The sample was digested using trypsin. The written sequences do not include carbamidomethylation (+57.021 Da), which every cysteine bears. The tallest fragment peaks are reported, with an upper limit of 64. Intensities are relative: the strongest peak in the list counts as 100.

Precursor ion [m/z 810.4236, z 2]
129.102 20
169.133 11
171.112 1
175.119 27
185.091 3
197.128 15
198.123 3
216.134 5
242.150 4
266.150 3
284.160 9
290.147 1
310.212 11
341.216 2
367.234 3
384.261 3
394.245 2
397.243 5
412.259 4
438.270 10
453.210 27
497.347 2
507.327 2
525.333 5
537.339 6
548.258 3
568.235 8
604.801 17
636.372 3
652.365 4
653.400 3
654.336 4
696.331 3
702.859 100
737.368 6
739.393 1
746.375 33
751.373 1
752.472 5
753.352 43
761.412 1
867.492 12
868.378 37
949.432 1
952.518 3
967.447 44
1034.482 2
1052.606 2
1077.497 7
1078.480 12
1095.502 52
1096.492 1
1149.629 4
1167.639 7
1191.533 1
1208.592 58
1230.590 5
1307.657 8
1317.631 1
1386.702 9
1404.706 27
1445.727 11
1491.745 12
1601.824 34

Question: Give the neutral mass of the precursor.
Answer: M = (m/z − 1.00728) × 2 = 1618.833 Da.

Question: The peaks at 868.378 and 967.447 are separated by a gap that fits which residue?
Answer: Here the gap is 99.069, a match for valine (V) with its residue mass of 99.068.

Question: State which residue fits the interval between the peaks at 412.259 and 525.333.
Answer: Gap 113.074: leucine or isoleucine (L/I), residue mass 113.084.

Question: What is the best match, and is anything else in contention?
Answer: KSPVLQVDGKDYDR (confidence 99%)

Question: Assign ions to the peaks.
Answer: 169.133 is int PV-28; 175.119 is y1; 185.091 is int SP; 197.128 is int PV; 198.123 is b2-18; 216.134 is b2; 242.150 is int LQ; 266.150 is int SPV-18; 284.160 is int SPV; 290.147 is y2; 310.212 is int PVL; 341.216 is int VLQ; 384.261 is a4; 394.245 is b4-18; 397.243 is int SPVL; 412.259 is b4; 438.270 is int PVLQ; 453.210 is y3; 497.347 is a5; 507.327 is b5-18; 525.333 is b5; 537.339 is int PVLQV; 548.258 is y9^2+; 568.235 is y4; 604.801 is y10^2+; 636.372 is b6-17; 652.365 is int PVLQVD; 653.400 is b6; 654.336 is y11^2+; 696.331 is y5; 702.859 is y12^2+; 737.368 is y13-18^2+; 746.375 is y13^2+; 752.472 is b7; 753.352 is y6; 867.492 is b8; 868.378 is y7; 949.432 is y8-18; 967.447 is y8; 1052.606 is b10; 1077.497 is y9-18; 1078.480 is y9-17; 1095.502 is y9; 1149.629 is b11-18; 1167.639 is b11; 1208.592 is y10; 1307.657 is y11; 1386.702 is y12-18; 1404.706 is y12; 1445.727 is b13; 1491.745 is y13

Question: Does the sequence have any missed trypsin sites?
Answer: Missed after K1 and K10; count 2.

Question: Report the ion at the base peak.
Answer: Peak at m/z 702.859, assigned y12^2+: the last 12 residues (PVLQVDGKDYDR), charge 2+.

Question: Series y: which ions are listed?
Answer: y1, y2, y3, y4, y5, y6, y7, y8, y9, y10, y11, y12 and y13.

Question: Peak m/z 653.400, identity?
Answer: It is b6 at m/z 653.400: the first 6 residues (KSPVLQ), charge 1+.